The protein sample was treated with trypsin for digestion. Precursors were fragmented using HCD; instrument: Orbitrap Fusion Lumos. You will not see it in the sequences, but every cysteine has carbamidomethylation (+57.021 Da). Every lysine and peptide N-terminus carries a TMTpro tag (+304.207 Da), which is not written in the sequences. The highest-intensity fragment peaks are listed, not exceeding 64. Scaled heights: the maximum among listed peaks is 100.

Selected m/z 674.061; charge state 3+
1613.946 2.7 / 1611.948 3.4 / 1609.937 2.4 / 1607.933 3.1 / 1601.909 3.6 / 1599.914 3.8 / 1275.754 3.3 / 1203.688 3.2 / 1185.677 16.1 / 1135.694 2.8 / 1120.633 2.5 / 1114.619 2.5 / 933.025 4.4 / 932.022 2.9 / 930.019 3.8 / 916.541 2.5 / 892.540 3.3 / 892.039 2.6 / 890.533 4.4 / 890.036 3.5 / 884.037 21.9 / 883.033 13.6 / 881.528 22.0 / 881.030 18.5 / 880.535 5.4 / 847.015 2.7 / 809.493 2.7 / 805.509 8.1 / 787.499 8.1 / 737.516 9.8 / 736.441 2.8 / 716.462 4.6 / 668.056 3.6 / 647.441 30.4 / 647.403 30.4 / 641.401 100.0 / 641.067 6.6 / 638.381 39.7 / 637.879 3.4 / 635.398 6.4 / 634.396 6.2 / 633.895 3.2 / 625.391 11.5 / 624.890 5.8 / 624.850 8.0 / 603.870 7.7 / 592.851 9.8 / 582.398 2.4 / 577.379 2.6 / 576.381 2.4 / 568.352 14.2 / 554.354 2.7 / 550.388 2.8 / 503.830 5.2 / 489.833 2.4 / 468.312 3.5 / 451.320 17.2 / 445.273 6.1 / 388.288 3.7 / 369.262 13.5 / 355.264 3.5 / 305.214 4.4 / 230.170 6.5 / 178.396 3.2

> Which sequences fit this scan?
- KPTAEAS[Phospho]PVK (confidence 0.99)

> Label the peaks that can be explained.
305.214,whole tag
369.262,b1(2+)
451.320,y1
468.312,b3(2+)
503.830,b4(2+)
550.388,y2
568.352,b5(2+)
603.870,b6(2+)
638.381,b7-H3PO4(2+)
641.401,precursor-H3PO4(3+)
647.441,y3
668.056,precursor-H2O(3+)
716.462,y4-H3PO4
736.441,b9-H3PO4(2+)
737.516,b1
787.499,y5-H3PO4
916.541,y6-H3PO4
1135.694,b5
1185.677,y9-H3PO4
1275.754,b7-H3PO4

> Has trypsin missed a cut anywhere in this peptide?
No, none.

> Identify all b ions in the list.
b1, b3, b4, b5 and b6.